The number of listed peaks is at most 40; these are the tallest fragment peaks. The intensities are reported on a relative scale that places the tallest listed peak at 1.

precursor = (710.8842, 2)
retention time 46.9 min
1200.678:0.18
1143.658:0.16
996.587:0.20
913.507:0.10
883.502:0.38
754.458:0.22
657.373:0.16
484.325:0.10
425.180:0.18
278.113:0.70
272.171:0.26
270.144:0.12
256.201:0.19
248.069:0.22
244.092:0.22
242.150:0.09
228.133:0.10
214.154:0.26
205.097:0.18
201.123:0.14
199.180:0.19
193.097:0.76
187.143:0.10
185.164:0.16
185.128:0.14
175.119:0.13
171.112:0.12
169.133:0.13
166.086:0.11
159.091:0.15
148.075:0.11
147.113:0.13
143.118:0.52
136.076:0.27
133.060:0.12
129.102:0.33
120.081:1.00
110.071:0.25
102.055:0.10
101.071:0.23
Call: [Carbamidomethyl]-YGFIEGNVVIPR [0.85]; anything else [0.15]
Molecular formula: C66H101N17O18
Explained intensity: 52%
Bond coverage: 8 of 11
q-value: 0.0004
Measured neutral mass: 1419.754 Da
Assignments: imm F (120.081); a1 (193.097); b2 (278.113); y8 (883.502); imm Y (136.076); y2 (272.171); y7 (754.458); y9 (996.587); y11 (1200.678); int GF (205.097); b3 (425.180); y10 (1143.658); y1 (175.119); y4 (484.325); imm E (102.055)

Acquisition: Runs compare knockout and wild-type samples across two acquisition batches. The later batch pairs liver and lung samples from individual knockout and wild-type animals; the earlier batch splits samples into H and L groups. Proteins were digested with trypsin. The technique used to fragment the peptides was HCD.